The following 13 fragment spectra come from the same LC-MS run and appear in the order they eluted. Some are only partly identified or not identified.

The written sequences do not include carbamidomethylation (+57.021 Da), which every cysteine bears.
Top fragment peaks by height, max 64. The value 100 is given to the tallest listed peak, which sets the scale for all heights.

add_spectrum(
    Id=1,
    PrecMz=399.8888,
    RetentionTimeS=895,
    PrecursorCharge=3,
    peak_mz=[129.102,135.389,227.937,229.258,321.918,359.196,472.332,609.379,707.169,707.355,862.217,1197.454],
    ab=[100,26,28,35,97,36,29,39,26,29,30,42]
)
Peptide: KKHSSQMPVR 35%; another sequence or form 65%
Interpreted peaks: 359.196: y6++, 129.102: b2++ +KK

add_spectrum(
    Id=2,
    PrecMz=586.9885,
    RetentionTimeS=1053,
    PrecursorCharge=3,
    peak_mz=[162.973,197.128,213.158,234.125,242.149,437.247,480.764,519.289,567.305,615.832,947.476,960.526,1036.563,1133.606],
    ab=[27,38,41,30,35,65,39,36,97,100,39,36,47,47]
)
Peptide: AAVVTSPPPTTAPHKER 90%
Elemental formula: C77H127N23O24 | Precursor mass error: +0.7 ppm | Intensity explained: 48% | Cleavages seen: 4 of 16 | Order not fixed by the main ion series: A1-V3, V4-S6, P9-R17
Interpreted peaks: 1036.563: y9, 1133.606: y10 +P, 567.305: y10++, 615.832: y11++ +P, 242.149: b3 +AAV

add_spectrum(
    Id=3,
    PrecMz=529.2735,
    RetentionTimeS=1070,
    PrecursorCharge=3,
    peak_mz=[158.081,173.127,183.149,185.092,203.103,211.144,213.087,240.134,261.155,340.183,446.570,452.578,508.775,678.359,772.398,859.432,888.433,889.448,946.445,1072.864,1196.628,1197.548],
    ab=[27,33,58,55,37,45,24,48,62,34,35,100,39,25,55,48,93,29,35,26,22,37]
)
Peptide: ETPLEKPSNTVENK 90%
Elemental formula: C67H112N18O26 | Precursor mass error: -0.5 ppm | Intensity explained: 45% | Cleavages seen: 5 of 13 | Order not fixed by the main ion series: E1-T2, P3-E5, P7-V11, N13-K14
Interpreted peaks: 261.155: y2 +NK, 888.433: y8, 508.775: y9++ +K, 678.359: y12++ +PLE, 452.578: y12+++, 1196.628: b11, 213.087: b2-H2O, 203.103: a2, 340.183: internal PLE

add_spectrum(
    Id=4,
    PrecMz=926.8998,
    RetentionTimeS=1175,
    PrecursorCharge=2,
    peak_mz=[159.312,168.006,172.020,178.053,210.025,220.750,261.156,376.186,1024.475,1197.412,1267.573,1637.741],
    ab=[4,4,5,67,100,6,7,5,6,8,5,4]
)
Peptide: LNDENNEFSSNNVDNK 90%
Elemental formula: C74H113N23O33 | Precursor mass error: -1.1 ppm | Intensity explained: 11% | Cleavages seen: 4 of 15 | Order not fixed by the main ion series: L1-N5, N6-E7, F8-V13, N15-K16
Interpreted peaks: 261.156: y2 +NK, 376.186: y3 +D, 1024.475: y9, 1267.573: y11 +NE

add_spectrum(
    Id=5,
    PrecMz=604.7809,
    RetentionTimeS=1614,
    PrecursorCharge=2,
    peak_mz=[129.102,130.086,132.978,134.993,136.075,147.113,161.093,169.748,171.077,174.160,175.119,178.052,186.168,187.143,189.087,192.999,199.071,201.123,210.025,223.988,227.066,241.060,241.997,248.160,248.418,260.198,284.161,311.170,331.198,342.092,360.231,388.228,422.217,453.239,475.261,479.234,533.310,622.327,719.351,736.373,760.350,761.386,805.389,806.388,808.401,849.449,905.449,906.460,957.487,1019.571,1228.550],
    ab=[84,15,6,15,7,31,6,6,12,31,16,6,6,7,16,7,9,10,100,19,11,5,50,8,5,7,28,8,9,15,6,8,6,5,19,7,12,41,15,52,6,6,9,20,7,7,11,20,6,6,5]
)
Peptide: EDDLNFSNVR 98%
Elemental formula: C50H77N15O20 | Precursor mass error: +0.3 ppm | Intensity explained: 22% | Cleavages seen: 6 of 9 | Order not fixed by the main ion series: E1-D3, N8-V9
Interpreted peaks: 175.119: y1 +R, 388.228: y3 +NV, 475.261: y4 +S, 622.327: y5 +F, 736.373: y6 +N, 849.449: y7 +L, 719.351: y6-NH3, 227.066: b2-H2O, 342.092: b3-H2O

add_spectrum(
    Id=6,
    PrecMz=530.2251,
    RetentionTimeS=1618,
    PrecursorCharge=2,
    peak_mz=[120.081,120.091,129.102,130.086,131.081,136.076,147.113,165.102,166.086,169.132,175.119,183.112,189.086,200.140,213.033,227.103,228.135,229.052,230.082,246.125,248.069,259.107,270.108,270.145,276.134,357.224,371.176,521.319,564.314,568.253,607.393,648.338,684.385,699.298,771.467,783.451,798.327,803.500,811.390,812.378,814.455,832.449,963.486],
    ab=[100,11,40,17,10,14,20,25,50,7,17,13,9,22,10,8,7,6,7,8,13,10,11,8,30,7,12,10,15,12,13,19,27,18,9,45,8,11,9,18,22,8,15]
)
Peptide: SCLMNCFK 85%; another sequence or form 15%
Elemental formula: C43H70N12O13S3 | Precursor mass error: +0.9 ppm | Intensity explained: 32% | Cleavages seen: 4 of 7 | Order not fixed by the main ion series: S1-C2, N5-F7
Interpreted peaks: 147.113: y1 +K, 568.253: y4 +NCF, 699.298: y5 +M, 812.378: y6 +L, 248.069: b2 +SC, 129.102: y1-H2O, 130.086: y1-NH3, 120.081: immonium F

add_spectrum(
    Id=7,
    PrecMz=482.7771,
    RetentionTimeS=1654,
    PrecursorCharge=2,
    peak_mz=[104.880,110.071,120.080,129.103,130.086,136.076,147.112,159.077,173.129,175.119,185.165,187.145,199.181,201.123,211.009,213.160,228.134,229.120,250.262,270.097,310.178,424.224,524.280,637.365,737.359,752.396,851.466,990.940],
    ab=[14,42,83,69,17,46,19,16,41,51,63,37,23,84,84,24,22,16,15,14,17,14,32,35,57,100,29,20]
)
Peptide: IVDIYVSR 95%
Elemental formula: C44H73N11O13 | Precursor mass error: +0.7 ppm | Intensity explained: 37% | Cleavages seen: 5 of 7 | Order not fixed by the main ion series: Y5-S7
Interpreted peaks: 175.119: y1 +R, 524.280: y4 +YVS, 637.365: y5 +I, 752.396: y6 +D, 851.466: y7 +V, 213.160: b2 +IV, 310.178: b3-H2O, 185.165: a2, 136.076: immonium Y

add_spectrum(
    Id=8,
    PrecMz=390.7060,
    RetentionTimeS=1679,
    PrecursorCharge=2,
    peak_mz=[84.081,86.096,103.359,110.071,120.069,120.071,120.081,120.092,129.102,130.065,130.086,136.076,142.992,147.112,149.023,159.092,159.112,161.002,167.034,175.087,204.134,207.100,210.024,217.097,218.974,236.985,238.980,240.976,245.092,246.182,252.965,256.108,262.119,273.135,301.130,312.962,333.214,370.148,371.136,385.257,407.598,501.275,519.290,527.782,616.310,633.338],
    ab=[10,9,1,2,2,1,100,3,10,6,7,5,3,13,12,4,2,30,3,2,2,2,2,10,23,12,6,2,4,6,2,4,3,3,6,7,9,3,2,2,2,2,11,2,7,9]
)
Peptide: no peptide assigned

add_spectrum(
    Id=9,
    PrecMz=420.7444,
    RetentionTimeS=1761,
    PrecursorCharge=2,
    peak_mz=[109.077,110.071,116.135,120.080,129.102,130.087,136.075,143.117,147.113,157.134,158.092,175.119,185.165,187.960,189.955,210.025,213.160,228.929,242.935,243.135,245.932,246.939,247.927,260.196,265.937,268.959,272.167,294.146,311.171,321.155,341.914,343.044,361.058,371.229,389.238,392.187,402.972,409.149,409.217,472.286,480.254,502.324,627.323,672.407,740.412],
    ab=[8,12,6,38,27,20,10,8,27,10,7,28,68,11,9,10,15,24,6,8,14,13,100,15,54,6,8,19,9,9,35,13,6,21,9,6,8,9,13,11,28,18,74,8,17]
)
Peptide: unassigned

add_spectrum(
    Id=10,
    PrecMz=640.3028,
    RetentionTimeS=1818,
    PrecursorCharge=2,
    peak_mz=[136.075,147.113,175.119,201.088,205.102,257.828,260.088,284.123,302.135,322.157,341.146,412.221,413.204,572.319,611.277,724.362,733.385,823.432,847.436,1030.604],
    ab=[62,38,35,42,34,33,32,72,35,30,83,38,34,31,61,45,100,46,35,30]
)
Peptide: EATMNPENVFK 95%
Elemental formula: C55H86N14O19S | Precursor mass error: -0.3 ppm | Intensity explained: 44% | Cleavages seen: 5 of 10 | Order not fixed by the main ion series: E1-A2, P6-F10
Interpreted peaks: 147.113: y1 +K, 733.385: y6, 847.436: y7 +N, 201.088: b2 +EA, 302.135: b3 +T, 284.123: b3-H2O, 341.146: internal NPE

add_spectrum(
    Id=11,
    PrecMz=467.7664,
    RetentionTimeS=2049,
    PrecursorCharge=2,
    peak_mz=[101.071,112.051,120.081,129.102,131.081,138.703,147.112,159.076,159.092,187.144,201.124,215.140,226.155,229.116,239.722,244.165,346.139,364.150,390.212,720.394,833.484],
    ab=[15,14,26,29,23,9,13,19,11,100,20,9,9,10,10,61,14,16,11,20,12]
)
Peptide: TLDFTIPK 85%; another sequence or form 15%
Elemental formula: C44H71N9O13 | Precursor mass error: +1.2 ppm | Intensity explained: 68% | Cleavages seen: 4 of 7 | Order not fixed by the main ion series: D3-I6
Interpreted peaks: 147.112: y1 +K, 244.165: y2 +P, 720.394: y6, 833.484: y7 +L, 215.140: b2 +TL, 129.102: y1-H2O, 226.155: y2-H2O, 187.144: a2, 346.139: internal DFT-H2O, 364.150: internal DFT, 120.081: immonium F

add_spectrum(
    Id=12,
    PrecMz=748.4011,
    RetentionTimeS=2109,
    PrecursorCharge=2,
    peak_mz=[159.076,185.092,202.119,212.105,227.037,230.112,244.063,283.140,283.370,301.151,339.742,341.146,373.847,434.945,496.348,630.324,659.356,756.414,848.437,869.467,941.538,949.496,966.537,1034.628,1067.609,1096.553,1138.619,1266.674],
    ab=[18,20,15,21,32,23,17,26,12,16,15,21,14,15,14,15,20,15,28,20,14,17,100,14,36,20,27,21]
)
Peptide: QTQATPLFYVTAR 85%; another sequence or form 15%
Elemental formula: C68H106N18O20 | Precursor mass error: +3.1 ppm | Intensity explained: 48% | Cleavages seen: 4 of 12 | Order not fixed by the main ion series: Q1-T2, A4-T5, P6-L7, F8-R13
Interpreted peaks: 756.414: y6, 966.537: y8 +PL, 1138.619: y10 +AT, 1266.674: y11 +Q, 230.112: b2 +QT, 949.496: y8-NH3, 212.105: b2-H2O, 341.146: b3-NH3, 202.119: a2, 283.140: internal TQA-H2O, 301.151: internal TQA

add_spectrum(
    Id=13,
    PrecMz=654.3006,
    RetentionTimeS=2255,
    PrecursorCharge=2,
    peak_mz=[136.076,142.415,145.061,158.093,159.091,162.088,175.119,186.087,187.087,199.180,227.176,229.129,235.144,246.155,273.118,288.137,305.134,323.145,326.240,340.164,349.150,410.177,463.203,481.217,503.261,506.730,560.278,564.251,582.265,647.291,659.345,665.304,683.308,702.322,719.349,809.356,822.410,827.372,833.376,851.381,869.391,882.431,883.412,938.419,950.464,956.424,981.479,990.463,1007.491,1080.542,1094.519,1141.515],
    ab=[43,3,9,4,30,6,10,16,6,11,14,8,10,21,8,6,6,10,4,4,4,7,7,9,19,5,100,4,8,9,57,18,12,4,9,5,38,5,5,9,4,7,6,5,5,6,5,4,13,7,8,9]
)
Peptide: no confident match
Some peaks fit a peptide that may have been co-isolated: NAHSATTWSGQYVGGAEAR [z=3] - 175.119: y1, 186.087: b2, 246.155: y2, 323.145: b3, 410.177: b4, 481.217: b5, 503.261: y5, 560.278: y6, 582.265: b6, 659.345: y7, 683.308: b7, 822.410: y8, 869.391: b8, 950.464: y9, 956.424: b9, 1007.491: y10, 1094.519: y11

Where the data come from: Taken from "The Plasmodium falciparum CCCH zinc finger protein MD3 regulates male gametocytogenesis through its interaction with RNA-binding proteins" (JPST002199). Conditions of this sample: organism: Plasmodium falciparum. Digested with trypsin. Peptide fragmentation: HCD.